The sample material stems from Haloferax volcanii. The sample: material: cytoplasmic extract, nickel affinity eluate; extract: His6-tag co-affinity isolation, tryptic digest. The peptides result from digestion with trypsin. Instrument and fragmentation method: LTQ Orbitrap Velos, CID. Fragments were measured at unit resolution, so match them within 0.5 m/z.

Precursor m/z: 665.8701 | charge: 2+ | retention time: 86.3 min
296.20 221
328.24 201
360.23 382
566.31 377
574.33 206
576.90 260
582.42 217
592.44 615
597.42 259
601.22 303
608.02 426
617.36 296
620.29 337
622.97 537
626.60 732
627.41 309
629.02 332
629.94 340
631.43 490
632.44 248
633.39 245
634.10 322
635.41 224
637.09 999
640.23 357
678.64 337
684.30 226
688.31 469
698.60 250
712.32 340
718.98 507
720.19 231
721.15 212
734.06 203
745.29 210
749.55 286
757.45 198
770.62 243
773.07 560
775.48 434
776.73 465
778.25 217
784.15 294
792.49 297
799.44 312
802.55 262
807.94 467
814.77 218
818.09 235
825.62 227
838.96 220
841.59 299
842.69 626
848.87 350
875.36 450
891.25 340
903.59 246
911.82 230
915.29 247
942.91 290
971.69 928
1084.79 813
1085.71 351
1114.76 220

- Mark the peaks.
  971.69 → y9
1084.79 → y10
626.60 → y6
842.69 → y8
592.44 → y11++
360.23 → b3
627.41 → y6 iso1
802.55 → b7
825.62 → y8-NH3

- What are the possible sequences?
    M[+15.9949]VIESEPIGIVK (99%)